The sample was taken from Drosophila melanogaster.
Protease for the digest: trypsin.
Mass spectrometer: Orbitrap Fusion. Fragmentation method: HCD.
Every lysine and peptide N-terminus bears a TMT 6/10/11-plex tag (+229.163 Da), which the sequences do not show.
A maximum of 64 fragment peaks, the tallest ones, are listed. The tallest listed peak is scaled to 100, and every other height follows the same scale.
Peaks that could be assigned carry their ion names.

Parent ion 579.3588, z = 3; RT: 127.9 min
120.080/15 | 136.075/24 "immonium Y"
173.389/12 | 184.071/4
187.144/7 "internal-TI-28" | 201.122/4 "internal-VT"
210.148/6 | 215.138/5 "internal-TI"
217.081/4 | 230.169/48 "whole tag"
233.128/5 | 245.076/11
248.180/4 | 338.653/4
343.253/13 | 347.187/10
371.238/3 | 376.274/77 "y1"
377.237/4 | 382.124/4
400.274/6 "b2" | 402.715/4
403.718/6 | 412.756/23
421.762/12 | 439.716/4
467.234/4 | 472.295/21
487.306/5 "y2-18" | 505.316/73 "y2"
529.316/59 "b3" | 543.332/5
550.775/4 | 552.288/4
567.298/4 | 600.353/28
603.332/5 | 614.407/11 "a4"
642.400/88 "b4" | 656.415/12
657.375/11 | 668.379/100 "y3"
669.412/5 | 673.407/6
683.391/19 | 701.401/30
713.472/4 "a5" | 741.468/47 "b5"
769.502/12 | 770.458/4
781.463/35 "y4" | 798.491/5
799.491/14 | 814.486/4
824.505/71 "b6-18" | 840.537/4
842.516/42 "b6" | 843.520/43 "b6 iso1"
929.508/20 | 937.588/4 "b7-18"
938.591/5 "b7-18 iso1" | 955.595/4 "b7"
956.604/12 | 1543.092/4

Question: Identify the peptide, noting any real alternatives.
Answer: GIELVTIIYEK
Confidence: almost certain, 98%
Other candidates: -

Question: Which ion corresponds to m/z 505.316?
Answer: m/z 505.316 is due to y2, that is, the last 2 residues (EK), charge 1+.